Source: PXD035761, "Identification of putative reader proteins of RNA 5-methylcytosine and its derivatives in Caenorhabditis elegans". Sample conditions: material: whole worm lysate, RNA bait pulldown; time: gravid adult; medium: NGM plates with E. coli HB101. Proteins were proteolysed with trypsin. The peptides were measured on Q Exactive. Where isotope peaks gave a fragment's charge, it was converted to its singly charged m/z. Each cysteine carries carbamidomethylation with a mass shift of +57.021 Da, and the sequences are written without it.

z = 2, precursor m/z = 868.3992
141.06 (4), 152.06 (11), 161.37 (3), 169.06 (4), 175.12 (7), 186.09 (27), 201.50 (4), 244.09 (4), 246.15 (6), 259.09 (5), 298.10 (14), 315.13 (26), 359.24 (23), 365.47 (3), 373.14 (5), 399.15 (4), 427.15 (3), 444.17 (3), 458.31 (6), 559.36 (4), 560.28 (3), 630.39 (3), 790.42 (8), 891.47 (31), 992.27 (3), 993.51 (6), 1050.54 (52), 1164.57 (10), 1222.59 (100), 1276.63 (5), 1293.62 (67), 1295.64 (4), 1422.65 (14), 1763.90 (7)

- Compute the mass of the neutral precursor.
  Evaluating 2 × (m/z − 1.00728) gives 1734.784 Da.

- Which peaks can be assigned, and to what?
  b2-NH3 (169.06) | y1 (175.12) | b2 (186.09) | int AGD (244.09) | y2 (246.15) | b3-NH3 (298.10) | b3 (315.13) | y3 (359.24) | int NEE (373.14) | b4 (444.17) | y4 (458.31) | y5 (559.36) | y6 (630.39) | y7 (790.42) | y8 (891.47) | y11 (1164.57)

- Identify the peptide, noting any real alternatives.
  ANEEAGDGTTCATVLAR 0.99

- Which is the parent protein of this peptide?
  Chaperonin homolog Hsp-60, mitochondrial (hsp-60, P50140), residues 96 to 112.